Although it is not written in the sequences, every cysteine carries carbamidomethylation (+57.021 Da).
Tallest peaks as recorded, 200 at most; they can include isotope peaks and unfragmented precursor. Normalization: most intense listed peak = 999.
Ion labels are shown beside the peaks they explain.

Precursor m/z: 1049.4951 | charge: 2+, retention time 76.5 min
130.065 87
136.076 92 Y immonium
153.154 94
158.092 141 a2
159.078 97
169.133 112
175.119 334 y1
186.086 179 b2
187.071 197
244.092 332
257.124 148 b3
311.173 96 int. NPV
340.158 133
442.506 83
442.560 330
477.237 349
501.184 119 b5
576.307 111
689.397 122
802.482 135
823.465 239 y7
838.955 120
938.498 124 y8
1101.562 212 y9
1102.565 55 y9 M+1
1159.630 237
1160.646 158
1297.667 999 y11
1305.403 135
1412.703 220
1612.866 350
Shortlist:
  NAADEWNPVYDSISFTIR (confidence 0.90)
Modified residues: none; Calculated mass: 2096.9803 Da; Mass error: -2.2 ppm; Explained intensity: 45%; Bonds covered: 8 of 17; Residues whose order the peaks leave open: N1-A2, D4-E5, W6-N7, P8-V9, S12-I17
Likely also present: DAGLEPNQIDEILLVGGSTR, charge 2, m/z 1049.04; its peaks: 187.07 (b2), 244.09 (b3), 576.31 (y6), 689.40 (y7), 1159.63 (y11)

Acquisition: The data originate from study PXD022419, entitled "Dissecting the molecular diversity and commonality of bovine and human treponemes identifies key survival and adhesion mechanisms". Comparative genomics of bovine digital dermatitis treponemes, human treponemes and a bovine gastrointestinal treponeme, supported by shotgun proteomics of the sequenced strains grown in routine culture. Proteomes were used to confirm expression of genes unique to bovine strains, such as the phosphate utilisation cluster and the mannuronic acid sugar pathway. Cleaved with trypsin. Data acquired on Q Exactive.